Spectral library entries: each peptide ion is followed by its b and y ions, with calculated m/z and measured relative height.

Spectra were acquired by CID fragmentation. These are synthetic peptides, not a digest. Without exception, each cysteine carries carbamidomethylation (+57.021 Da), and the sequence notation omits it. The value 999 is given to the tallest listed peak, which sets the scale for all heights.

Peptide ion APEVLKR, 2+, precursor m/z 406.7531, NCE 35
* 169.097 <50> (b2)
* 175.119 <90> (y1)
* 298.140 <70> (b3)
* 303.214 <70> (y2)
* 322.708 <70> (y5^2)
* 371.235 <999> (y6^2)
* 397.208 <260> (b4)
* 416.298 <120> (y3)
* 510.292 <40> (b5)
* 515.366 <170> (y4)
* 638.387 <20> (b6)
* 644.409 <210> (y5)
* 741.462 <20> (y6)

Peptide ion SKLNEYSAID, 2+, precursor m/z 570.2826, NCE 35
* 216.134 <70> (b2)
* 247.129 <100> (y2)
* 318.166 <20> (y3)
* 329.218 <30> (b3)
* 405.198 <70> (y4)
* 443.261 <40> (b4)
* 447.222 <200> (b8^2)
* 503.764 <999> (b9^2)
* 697.304 <40> (y6)
* 735.367 <160> (b6)
* 811.347 <20> (y7)
* 822.399 <70> (b7)
* 893.436 <609> (b8)
* 924.431 <50> (y8)
* 1006.520 <150> (b9)

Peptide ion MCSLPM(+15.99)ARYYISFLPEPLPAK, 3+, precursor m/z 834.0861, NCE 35
* 292.078 <20> (b2)
* 315.203 <40> (y3)
* 376.221 <30> (y7^2)
* 432.763 <10> (y8^2)
* 492.194 <10> (b4)
* 525.340 <50> (y5)
* 549.813 <10> (y10^2)
* 645.277 <50> (b10^2)
* 654.382 <20> (y6)
* 687.887 <70> (y12^2)
* 701.819 <100> (b11^2)
* 736.283 <60> (b6)
* 745.335 <80> (b12^2)
* 751.435 <999> (y7)
* 807.320 <20> (b7)
* 818.870 <210> (b13^2)
* 847.469 <10> (y14^2)
* 864.519 <170> (y8)
* 875.412 <549> (b14^2)
* 882.988 <20> (y15^2)
* 988.459 <30> (b16^2)
* 1005.032 <310> (y17^2)
* 1011.587 <90> (y9)
* 1061.574 <40> (y18^2)
* 1093.528 <140> (b18^2)
* 1098.619 <140> (y10)
* 1105.090 <240> (y19^2)
* 1126.484 <10> (b9)
* 1177.573 <20> (b20^2)
* 1185.105 <40> (y20^2)
* 1211.703 <50> (y11)
* 1289.548 <10> (b10)
* 1402.632 <10> (b11)
* 1749.816 <20> (b14)

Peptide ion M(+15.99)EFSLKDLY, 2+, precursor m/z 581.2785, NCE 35
* 182.081 <310> (y1)
* 277.085 <180> (b2)
* 295.165 <70> (y2)
* 410.192 <30> (y3)
* 424.154 <270> (b3)
* 434.199 <140> (b7^2)
* 443.239 <20> (y7^2)
* 490.742 <509> (b8^2)
* 507.761 <20> (y8^2)
* 511.186 <90> (b4)
* 538.287 <220> (y4)
* 624.270 <120> (b5)
* 651.371 <120> (y5)
* 738.403 <340> (y6)
* 752.365 <70> (b6)
* 867.392 <270> (b7)
* 885.472 <360> (y7)
* 980.476 <999> (b8)
* 1014.514 <20> (y8)

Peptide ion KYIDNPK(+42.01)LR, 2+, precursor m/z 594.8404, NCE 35
* 175.119 <10> (y1)
* 288.203 <30> (y2)
* 292.166 <100> (b2)
* 405.250 <90> (b3)
* 458.309 <30> (y3)
* 520.277 <599> (b4)
* 530.793 <70> (y8^2)
* 555.361 <440> (y4)
* 634.320 <30> (b5)
* 669.404 <999> (y5)
* 784.431 <480> (y6)
* 897.515 <669> (y7)
* 901.478 <30> (b7)
* 1014.562 <60> (b8)
* 1060.579 <739> (y8)

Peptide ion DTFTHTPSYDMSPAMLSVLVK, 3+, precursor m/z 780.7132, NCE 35
* 246.181 <10> (y2)
* 359.265 <50> (y3)
* 395.249 <30> (y7^2)
* 430.767 <10> (y8^2)
* 444.198 <10> (b8^2)
* 458.334 <60> (y4)
* 465.198 <10> (b4)
* 479.294 <689> (y9^2)
* 522.810 <210> (y10^2)
* 525.730 <40> (b9^2)
* 545.366 <170> (y5)
* 583.243 <190> (b10^2)
* 588.330 <30> (y11^2)
* 602.257 <40> (b5)
* 645.843 <100> (y12^2)
* 648.764 <140> (b11^2)
* 658.450 <180> (y6)
* 692.280 <889> (b12^2)
* 703.305 <100> (b6)
* 727.375 <50> (y13^2)
* 740.806 <70> (b13^2)
* 789.490 <120> (y7)
* 800.357 <20> (b7)
* 819.417 <50> (y15^2)
* 841.845 <70> (b15^2)
* 860.527 <150> (y8)
* 869.941 <30> (y16^2)
* 887.389 <40> (b8)
* 898.387 <240> (b16^2)
* 938.471 <10> (y17^2)
* 941.903 <140> (b17^2)
* 957.580 <999> (y9)
* 988.995 <30> (y18^2)
* 991.437 <70> (b18^2)
* 1044.612 <280> (y10)
* 1047.979 <80> (b19^2)
* 1050.453 <90> (b9)
* 1062.529 <30> (y19^2)
* 1097.513 <90> (b20^2)
* 1113.053 <10> (y20^2)
* 1165.480 <100> (b10)
* 1175.653 <50> (y11)
* 1290.680 <20> (y12)
* 1296.520 <100> (b11)
* 1383.552 <190> (b12)

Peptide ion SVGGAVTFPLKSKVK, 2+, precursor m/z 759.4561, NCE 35
* 246.181 <30> (y2)
* 372.188 <60> (b5)
* 374.276 <20> (y3)
* 400.274 <20> (y7^2)
* 461.308 <120> (y4)
* 471.256 <50> (b6)
* 473.808 <30> (y8^2)
* 524.332 <40> (y9^2)
* 572.304 <40> (b7)
* 573.866 <140> (y10^2)
* 589.403 <70> (y5)
* 609.384 <90> (y11^2)
* 636.869 <100> (b13^2)
* 637.895 <160> (y12^2)
* 666.406 <959> (y13^2)
* 686.403 <559> (b14^2)
* 702.487 <80> (y6)
* 715.940 <80> (y14^2)
* 719.372 <80> (b8)
* 799.540 <829> (y7)
* 929.509 <40> (b10)
* 946.608 <480> (y8)
* 1047.656 <999> (y9)
* 1057.604 <40> (b11)
* 1144.636 <60> (b12)
* 1146.724 <330> (y10)
* 1217.762 <40> (y11)
* 1272.731 <150> (b13)
* 1274.783 <20> (y12)
* 1331.805 <100> (y13)
* 1371.799 <60> (b14)

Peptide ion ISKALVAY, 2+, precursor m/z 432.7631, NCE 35
* 182.081 <809> (y1)
* 201.123 <150> (b2)
* 253.118 <679> (y2)
* 329.218 <30> (b3)
* 342.226 <90> (b7^2)
* 352.187 <170> (y3)
* 376.221 <10> (y7^2)
* 400.255 <60> (b4)
* 465.271 <30> (y4)
* 513.340 <220> (b5)
* 536.308 <40> (y5)
* 612.408 <789> (b6)
* 664.403 <440> (y6)
* 683.445 <999> (b7)
* 751.435 <420> (y7)

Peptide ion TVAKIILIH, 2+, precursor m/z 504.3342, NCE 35
* 156.077 <400> (y1)
* 201.123 <160> (b2)
* 269.161 <150> (y2)
* 272.160 <50> (b3)
* 313.715 <10> (b6^2)
* 368.758 <60> (y6^2)
* 382.245 <190> (y3)
* 400.255 <60> (b4)
* 404.276 <609> (y7^2)
* 426.799 <40> (b8^2)
* 453.810 <50> (y8^2)
* 495.329 <999> (y4)
* 513.340 <120> (b5)
* 608.413 <440> (y5)
* 626.424 <190> (b6)
* 736.508 <160> (y6)
* 739.508 <250> (b7)
* 807.545 <559> (y7)
* 852.592 <769> (b8)

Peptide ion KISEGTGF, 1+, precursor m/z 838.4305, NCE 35
* 242.186 <35> (b2)
* 324.155 <212> (y3)
* 329.218 <153> (b3)
* 381.177 <270> (y4)
* 458.261 <952> (b4)
* 510.219 <247> (y5)
* 515.282 <306> (b5)
* 597.251 <999> (y6)
* 616.330 <928> (b6)
* 673.352 <858> (b7)
* 710.336 <670> (y7)

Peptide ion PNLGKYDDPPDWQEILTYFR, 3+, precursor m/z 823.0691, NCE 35
* 322.187 <30> (y2)
* 452.214 <10> (b8^2)
* 485.251 <80> (y3)
* 510.303 <20> (b5)
* 549.267 <10> (b10^2)
* 586.298 <180> (y4)
* 606.780 <100> (b11^2)
* 628.327 <20> (y9^2)
* 673.367 <20> (b6)
* 699.382 <280> (y5)
* 734.367 <40> (y11^2)
* 763.849 <170> (b13^2)
* 782.893 <999> (y12^2)
* 788.394 <70> (b7)
* 812.466 <120> (y6)
* 828.370 <10> (b14^2)
* 840.407 <30> (y13^2)
* 884.912 <230> (b15^2)
* 903.421 <480> (b8)
* 941.509 <340> (y7)
* 979.452 <30> (y15^2)
* 991.978 <70> (b17^2)
* 1000.473 <20> (b9)
* 1043.500 <10> (y16^2)
* 1069.568 <80> (y8)
* 1072.010 <40> (y17^2)
* 1073.510 <40> (b18^2)
* 1128.552 <70> (y18^2)
* 1147.044 <20> (b19^2)
* 1185.574 <10> (y19^2)
* 1212.553 <40> (b11)
* 1255.647 <60> (y9)
* 1370.674 <10> (y10)
* 1398.632 <20> (b12)
* 1564.779 <10> (y12)

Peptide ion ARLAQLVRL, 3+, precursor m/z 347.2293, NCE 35
* 132.102 <10> (y1)
* 194.139 <50> (y3^2)
* 206.637 <70> (b4^2)
* 228.146 <30> (b2)
* 250.681 <210> (y4^2)
* 270.666 <999> (b5^2)
* 288.203 <110> (y2)
* 314.711 <100> (y5^2)
* 327.208 <669> (b6^2)
* 341.230 <110> (b3)
* 376.742 <60> (b7^2)
* 387.271 <829> (y3)
* 406.771 <10> (y7^2)
* 412.267 <160> (b4)
* 454.793 <60> (b8^2)
* 500.355 <849> (y4)
* 540.325 <220> (b5)
* 628.414 <20> (y5)
* 653.409 <40> (b6)

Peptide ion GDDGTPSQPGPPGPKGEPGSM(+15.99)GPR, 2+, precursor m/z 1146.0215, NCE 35
* 690.340 <45> (y14^2)
* 717.335 <409> (y7)
* 718.851 <91> (y15^2)
* 758.295 <91> (b8)
* 767.378 <500> (y16^2)
* 903.399 <136> (y9)
* 923.449 <636> (y19^2)
* 1002.484 <863> (y21^2)
* 1059.997 <999> (y22^2)
* 1106.475 <91> (b12)
* 1128.547 <318> (y11)
* 1185.568 <45> (y12)
* 1282.621 <91> (y13)
* 1379.674 <136> (y14)
* 1388.644 <45> (b15)
* 1436.695 <45> (y15)
* 1533.748 <500> (y16)
* 1574.708 <363> (b17)

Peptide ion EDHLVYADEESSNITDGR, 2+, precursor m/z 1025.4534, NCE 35
* 347.167 <32> (y3)
* 382.136 <113> (b3)
* 448.215 <97> (y4)
* 495.220 <193> (b4)
* 561.299 <64> (y5)
* 594.288 <435> (b5)
* 675.342 <97> (y6)
* 757.352 <290> (b6)
* 762.374 <129> (y7)
* 828.389 <226> (b7)
* 849.406 <274> (y8)
* 903.419 <467> (y16^2)
* 943.416 <145> (b8)
* 960.932 <48> (y17^2)
* 978.449 <210> (y9)
* 1072.458 <97> (b9)
* 1107.491 <306> (y10)
* 1201.501 <145> (b10)
* 1222.518 <435> (y11)
* 1288.533 <48> (b11)
* 1293.555 <532> (y12)
* 1375.565 <32> (b12)
* 1456.619 <999> (y13)
* 1489.608 <32> (b13)
* 1555.687 <322> (y14)
* 1602.692 <97> (b14)
* 1668.771 <97> (y15)
* 1703.740 <16> (b15)
* 1818.766 <113> (b16)